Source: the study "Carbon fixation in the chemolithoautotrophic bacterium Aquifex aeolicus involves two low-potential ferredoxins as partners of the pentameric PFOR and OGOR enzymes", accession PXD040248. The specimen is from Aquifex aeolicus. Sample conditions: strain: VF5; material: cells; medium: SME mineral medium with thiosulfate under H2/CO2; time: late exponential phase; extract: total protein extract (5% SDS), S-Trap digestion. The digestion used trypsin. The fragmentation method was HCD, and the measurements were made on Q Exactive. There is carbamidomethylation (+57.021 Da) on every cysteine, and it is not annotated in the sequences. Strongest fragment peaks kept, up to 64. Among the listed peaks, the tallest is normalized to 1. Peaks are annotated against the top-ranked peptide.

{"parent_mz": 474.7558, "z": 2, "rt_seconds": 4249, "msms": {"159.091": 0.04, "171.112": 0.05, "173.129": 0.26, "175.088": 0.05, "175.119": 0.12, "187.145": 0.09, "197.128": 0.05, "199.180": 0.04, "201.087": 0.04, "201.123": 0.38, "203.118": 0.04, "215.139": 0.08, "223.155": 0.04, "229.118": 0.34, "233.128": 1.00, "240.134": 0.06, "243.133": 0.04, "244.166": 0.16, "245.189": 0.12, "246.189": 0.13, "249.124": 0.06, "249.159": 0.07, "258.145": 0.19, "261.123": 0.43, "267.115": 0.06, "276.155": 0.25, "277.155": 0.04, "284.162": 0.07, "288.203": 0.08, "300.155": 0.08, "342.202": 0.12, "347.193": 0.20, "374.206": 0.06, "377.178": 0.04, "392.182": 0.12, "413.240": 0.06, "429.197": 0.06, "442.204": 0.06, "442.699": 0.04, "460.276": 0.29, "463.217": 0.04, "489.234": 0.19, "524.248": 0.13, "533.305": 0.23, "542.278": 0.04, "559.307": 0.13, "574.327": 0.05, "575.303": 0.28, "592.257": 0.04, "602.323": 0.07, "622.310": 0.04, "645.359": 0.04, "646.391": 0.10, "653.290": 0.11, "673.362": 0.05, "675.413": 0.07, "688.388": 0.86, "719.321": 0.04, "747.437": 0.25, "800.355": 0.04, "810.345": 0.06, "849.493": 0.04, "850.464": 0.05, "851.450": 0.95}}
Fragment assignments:
201.087	int AE
201.123	int LD-CO
229.118	int LD
233.128	a2
249.159	int YL-CO
258.145	y2-H2O
261.123	b2
276.155	y2
277.155	int YL
300.155	int DLA
342.202	int LDL
347.193	y3
374.206	b3
392.182	int YLD
413.240	int LDLA
429.197	int DLAE
460.276	y4
489.234	b4
574.327	a5
575.303	y5
602.323	b5
688.388	y6
851.450	y7
Best candidate: PYLDLAEK
How sure: 99%
Also possible: none
Formula: C44H69N9O14 | Calculated mass: 947.4964 Da | Mass error: +0.7 ppm | Explained intensity: 65% | Backbone bonds with an ion: 6 of 7 | Neutral mass: 947.497 Da